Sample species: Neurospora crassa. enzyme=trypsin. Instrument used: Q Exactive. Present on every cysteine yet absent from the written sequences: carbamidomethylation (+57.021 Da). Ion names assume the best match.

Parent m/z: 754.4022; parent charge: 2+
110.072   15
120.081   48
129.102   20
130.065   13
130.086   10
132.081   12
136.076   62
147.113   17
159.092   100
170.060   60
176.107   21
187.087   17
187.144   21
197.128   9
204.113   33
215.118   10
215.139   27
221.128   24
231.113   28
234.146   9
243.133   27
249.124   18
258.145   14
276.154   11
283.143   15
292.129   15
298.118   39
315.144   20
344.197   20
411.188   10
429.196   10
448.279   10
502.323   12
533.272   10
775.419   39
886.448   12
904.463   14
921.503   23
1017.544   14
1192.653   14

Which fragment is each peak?
- 120.081: immonium F
- 129.102: y1-H2O
- 130.086: y1-NH3
- 147.113: y1
- 221.128: a2
- 231.113: b2-H2O
- 234.146: y2
- 249.124: b2
- 344.197: b3-H2O
- 429.196: internal PTET
- 448.279: y4
- 775.419: y7
- 886.448: y8-H2O
- 904.463: y8
- 1017.544: y9

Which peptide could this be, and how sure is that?
1) FTLEIEPTETISK	firm, 99%

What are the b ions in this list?
b2.

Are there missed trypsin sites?
None were missed.